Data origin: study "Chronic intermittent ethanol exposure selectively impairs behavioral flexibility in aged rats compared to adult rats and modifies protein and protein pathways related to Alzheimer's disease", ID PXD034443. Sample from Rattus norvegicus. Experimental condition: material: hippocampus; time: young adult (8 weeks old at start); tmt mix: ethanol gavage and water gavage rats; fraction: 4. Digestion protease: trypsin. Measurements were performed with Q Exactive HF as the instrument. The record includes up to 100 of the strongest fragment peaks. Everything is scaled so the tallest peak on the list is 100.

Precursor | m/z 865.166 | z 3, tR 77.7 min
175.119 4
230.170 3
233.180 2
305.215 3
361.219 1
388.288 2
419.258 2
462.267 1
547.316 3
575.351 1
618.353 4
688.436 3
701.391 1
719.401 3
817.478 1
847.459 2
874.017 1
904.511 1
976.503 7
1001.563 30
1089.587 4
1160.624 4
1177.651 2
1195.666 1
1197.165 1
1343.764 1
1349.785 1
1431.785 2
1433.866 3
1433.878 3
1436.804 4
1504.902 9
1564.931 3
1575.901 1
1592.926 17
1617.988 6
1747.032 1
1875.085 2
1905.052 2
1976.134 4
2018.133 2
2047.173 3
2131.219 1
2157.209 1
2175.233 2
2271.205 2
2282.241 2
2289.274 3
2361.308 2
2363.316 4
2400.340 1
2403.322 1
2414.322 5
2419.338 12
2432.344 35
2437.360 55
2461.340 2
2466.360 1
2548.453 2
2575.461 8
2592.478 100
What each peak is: 175.119 = y_1, 305.215 = tag ion, 361.219 = y_3, 419.258 = b_1, 462.267 = y_4, 547.316 = b_2, 575.351 = y_5, 618.353 = b_3, 688.436 = y_6, 701.391 = b_4-H2O, 719.401 = b_4, 817.478 = y_7, 847.459 = b_5, 874.017 = y_13++, 904.511 = y_8, 976.503 = b_6, 1001.563 = y_9, 1089.587 = b_7, 1160.624 = b_8, 1433.866 = y_10, 1504.902 = y_11, 1564.931 = a_9, 1575.901 = b_9-NH3, 1592.926 = b_9, 1617.988 = y_12, 1747.032 = y_13, 1875.085 = y_14, 1976.134 = y_15, 2047.173 = y_16, 2157.209 = y_17-H2O, 2175.233 = y_17
Likeliest peptide: (+304.21)-NQATQEIAK(+304.21)PSELLTSVR (99%)
Mods: a TMTpro tag on the N-terminus and a TMTpro tag on K9 | Formula: C100[13C]14H195N27[15N]4O36 | Bonds covered: 16 of 17 | From protein: Nck-associated protein 1 (Nckap1, P55161) | Location: 727-744 | Taxon: Rattus norvegicus | Termini: one end was not made by the enzyme | Order not shown by the fragments: S16-V17